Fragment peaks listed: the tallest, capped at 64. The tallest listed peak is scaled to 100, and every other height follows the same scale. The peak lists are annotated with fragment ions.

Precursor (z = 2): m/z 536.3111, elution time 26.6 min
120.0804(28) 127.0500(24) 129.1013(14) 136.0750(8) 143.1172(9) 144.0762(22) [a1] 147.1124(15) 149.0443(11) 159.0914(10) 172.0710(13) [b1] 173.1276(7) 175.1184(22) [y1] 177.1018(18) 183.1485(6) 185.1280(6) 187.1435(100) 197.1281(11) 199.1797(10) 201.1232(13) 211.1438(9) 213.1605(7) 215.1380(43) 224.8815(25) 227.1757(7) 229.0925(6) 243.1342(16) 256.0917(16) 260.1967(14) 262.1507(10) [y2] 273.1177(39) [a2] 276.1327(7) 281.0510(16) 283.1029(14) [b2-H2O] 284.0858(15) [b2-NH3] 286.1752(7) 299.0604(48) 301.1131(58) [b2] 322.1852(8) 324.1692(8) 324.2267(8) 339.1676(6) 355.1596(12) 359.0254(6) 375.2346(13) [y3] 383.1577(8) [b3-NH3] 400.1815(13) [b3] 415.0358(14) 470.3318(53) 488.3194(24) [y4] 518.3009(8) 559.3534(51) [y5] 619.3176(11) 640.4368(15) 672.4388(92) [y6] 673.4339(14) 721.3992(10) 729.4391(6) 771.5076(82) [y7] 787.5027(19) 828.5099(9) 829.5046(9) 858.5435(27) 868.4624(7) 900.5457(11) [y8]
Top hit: [+57.0215]-NEVLALLSR (75%)
Observed mass: 1070.608 Da

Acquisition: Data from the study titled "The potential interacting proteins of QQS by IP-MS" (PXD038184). Taxonomy: Arabidopsis thaliana. Experimental condition: material: anthers; time: flower stage 12-15; extract: immunoprecipitate. Protein cleavage by trypsin. The spectra come from LTQ, and fragmentation was by HCD.